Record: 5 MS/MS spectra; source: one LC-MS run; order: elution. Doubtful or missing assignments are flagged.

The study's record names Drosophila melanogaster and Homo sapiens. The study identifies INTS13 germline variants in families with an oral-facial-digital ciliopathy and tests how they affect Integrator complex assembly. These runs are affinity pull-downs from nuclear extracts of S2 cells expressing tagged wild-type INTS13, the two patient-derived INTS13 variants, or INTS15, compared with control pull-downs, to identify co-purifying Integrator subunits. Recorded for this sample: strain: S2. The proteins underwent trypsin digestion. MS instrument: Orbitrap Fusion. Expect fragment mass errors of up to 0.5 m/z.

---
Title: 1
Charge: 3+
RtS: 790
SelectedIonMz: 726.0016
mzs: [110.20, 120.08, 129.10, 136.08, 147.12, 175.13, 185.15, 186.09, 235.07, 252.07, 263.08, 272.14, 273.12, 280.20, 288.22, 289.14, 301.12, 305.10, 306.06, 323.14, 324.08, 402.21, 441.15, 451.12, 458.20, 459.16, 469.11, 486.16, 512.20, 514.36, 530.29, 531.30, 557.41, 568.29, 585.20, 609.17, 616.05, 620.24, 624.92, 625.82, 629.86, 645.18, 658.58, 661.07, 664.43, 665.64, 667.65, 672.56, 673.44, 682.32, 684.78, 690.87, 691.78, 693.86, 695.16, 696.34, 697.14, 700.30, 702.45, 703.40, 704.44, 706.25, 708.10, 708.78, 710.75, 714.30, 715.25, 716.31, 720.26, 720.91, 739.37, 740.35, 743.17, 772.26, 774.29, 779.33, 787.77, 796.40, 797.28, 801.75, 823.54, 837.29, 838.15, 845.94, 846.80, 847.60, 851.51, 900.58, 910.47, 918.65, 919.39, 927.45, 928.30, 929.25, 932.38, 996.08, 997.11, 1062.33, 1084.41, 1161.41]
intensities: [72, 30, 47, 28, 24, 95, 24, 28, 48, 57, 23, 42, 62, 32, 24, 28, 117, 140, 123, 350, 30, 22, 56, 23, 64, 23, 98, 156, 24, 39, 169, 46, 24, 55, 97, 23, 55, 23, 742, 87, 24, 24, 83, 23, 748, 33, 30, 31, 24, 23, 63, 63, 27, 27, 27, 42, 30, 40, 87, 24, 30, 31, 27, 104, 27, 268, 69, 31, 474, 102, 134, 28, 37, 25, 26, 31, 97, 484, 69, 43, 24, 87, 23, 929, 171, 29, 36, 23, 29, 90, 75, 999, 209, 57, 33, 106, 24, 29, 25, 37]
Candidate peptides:
1. ANHYVNGGDFGNREDQINR | 99%
Formula: C90H134N32O32
Matched intensity: 61%
Bond coverage: 10 of 18
Matched peaks: y16²⁺ 927.45 | y15²⁺ 845.94 | y17³⁺ 664.43 | y10²⁺ 624.92 | y14²⁺ 796.40 | p-H2O³⁺ 720.26 | b3 323.14 | y4 530.29 | b4 486.16 | b3-H2O 305.10 | y13²⁺ or b7-NH3 739.37 | y17²⁺ 996.08 | b4-NH3 469.11 | b5 585.20 | y1 175.13 | y17-H2O³⁺ or y17-NH3³⁺ 658.58 | y4 isotope 531.30 | y2-NH3 272.14 | imm F 120.08 | b2 186.09 | imm Y 136.08 | y2 289.14 | y6 774.29 | y3 402.21

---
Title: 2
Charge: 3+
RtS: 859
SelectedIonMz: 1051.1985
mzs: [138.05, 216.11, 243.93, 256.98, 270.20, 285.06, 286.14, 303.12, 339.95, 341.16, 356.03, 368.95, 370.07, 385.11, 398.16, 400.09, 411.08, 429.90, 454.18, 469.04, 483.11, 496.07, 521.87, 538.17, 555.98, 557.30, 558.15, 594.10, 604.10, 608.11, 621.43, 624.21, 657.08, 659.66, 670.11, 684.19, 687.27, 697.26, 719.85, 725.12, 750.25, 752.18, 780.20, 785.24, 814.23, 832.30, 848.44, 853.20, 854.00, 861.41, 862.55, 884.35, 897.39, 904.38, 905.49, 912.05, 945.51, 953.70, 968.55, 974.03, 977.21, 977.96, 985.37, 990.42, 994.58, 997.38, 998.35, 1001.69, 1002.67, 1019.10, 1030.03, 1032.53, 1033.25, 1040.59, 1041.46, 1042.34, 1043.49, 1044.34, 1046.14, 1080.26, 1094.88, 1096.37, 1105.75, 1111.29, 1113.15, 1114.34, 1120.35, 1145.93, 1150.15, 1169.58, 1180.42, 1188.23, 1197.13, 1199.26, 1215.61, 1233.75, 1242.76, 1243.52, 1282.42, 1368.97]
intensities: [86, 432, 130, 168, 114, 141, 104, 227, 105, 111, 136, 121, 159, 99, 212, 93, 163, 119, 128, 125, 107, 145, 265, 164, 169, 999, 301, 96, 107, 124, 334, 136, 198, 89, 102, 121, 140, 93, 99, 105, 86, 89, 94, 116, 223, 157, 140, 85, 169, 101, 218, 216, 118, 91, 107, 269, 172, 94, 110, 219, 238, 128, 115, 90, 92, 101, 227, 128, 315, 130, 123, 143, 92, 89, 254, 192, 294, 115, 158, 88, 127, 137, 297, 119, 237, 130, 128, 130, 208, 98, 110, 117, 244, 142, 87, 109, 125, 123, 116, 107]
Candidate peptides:
1. SQSLSALQQQQQQQQQAGAAGTAAGQPANKK | 99%
Formula: C128H215N45O48
Matched intensity: 23%
Bond coverage: 9 of 30
Matched peaks: y5 557.30 | b2 216.11 | y14²⁺ 621.43 | y5 isotope 558.15 | y20²⁺ 977.21 | b3 303.12 | y9 884.35 | b4-H2O 398.16 | y15²⁺ 657.08 | b3-H2O 285.06 | b7 687.27 | y10 985.37

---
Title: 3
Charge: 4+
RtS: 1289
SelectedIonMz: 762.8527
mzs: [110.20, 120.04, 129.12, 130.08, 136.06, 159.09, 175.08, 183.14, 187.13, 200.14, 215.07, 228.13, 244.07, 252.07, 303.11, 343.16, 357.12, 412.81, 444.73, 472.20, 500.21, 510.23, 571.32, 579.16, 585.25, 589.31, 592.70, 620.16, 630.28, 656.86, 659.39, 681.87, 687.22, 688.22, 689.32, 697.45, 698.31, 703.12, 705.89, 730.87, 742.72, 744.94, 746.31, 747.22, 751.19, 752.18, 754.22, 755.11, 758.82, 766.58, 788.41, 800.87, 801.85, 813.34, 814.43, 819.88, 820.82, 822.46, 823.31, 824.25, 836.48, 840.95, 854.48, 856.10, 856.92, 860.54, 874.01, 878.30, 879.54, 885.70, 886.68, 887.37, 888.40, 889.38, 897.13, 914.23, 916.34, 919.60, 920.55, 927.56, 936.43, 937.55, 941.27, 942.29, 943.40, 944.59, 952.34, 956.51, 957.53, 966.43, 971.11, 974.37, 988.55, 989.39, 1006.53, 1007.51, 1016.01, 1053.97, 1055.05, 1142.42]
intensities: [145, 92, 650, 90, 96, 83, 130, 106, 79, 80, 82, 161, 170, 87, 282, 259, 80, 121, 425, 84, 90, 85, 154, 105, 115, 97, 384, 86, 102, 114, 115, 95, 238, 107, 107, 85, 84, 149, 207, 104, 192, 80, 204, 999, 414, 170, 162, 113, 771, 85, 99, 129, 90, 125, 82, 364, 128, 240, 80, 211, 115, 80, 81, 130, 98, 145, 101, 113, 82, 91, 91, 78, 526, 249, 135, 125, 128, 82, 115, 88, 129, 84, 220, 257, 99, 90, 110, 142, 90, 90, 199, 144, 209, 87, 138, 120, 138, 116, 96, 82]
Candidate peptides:
1. KVDQLTQEMSIHNFTVSAMHGDM(ox)EQR | 99%
Formula: C126H202N38O44S3
Matched intensity: 27%
Bond coverage: 14 of 25
Matched peaks: y7 or y15²⁺ 888.40 | y7²⁺ 444.73 | y6 751.19 | y15³⁺ 592.70 | y14²⁺ 819.88 | y2 303.11 | b3 343.16 | y17²⁺ 988.55 | b12²⁺ 705.89 | y6 isotope 752.18 | b2 228.13 | y1 175.08 | b7 813.34 | y18²⁺ 1053.97 | b14²⁺ 836.48 | y4 579.16 | imm F 120.04 | b7 isotope 814.43 | a2 200.14 | b15²⁺ 887.37

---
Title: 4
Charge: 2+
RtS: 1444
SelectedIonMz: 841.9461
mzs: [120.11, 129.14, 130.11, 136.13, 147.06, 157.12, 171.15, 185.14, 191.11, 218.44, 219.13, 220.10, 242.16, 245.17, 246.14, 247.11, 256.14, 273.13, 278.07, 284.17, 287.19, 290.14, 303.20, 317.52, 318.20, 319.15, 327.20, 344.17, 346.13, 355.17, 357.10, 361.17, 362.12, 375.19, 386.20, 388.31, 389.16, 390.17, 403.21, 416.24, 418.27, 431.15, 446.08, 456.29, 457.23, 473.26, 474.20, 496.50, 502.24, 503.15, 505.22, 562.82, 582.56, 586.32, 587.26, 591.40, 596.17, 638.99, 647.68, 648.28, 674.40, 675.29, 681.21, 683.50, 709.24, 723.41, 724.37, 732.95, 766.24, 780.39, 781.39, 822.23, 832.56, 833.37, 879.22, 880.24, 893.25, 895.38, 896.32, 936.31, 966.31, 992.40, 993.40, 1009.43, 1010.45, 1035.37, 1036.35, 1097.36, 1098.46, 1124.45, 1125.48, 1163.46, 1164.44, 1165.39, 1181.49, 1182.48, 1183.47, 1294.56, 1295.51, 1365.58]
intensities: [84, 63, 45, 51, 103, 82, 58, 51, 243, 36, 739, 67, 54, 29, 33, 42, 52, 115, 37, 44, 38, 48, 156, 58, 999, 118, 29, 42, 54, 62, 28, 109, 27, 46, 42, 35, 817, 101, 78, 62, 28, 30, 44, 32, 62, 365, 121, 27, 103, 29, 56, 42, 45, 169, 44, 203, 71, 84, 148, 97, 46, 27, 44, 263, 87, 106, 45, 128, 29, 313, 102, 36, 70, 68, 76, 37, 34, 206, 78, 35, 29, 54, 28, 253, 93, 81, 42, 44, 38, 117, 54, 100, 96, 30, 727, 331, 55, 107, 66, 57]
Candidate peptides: not identified

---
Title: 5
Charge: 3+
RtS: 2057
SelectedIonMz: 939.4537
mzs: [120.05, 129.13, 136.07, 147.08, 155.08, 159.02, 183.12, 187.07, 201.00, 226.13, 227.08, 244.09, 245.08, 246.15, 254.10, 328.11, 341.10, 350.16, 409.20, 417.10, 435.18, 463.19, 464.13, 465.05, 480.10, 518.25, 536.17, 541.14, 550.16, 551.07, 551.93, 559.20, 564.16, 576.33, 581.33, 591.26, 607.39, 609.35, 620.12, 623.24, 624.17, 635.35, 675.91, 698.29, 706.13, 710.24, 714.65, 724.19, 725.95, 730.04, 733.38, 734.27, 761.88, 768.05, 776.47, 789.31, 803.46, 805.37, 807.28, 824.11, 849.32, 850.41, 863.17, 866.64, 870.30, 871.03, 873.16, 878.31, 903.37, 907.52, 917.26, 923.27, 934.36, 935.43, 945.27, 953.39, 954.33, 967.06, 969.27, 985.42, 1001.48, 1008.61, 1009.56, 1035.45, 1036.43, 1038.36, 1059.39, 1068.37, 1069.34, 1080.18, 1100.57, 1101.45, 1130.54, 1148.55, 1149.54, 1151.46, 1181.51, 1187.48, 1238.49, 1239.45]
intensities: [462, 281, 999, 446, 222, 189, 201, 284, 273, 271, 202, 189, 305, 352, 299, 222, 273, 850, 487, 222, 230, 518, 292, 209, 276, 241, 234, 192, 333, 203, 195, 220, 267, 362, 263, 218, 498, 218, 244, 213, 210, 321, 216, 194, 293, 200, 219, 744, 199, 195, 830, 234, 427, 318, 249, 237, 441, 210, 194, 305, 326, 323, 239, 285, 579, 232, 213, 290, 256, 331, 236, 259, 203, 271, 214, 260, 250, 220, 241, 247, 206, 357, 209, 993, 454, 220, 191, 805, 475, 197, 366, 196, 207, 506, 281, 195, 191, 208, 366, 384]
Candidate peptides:
1. DAYLLQNC(cam)FSPGVIGIDENETAYVK | 99%
Formula: C125H190N30O42S
Matched intensity: 30%
Bond coverage: 15 of 24
Matched peaks: imm Y 136.07 | b3 350.16 | b13²⁺ 733.38 | y9 1068.37 | b4 463.19 | y3 409.20 | y9 isotope 1069.34 | imm F 120.05 | y1 147.08 | y11 1238.49 | b5 576.33 | y2 246.15 | b2 187.07 | y8-H2O 935.43 | y5 581.33 | y8 953.39 | a4 435.18 | y10²⁺ 591.26 | y6 710.24 | y13²⁺ 725.95 | y10 1181.51 | a2 159.02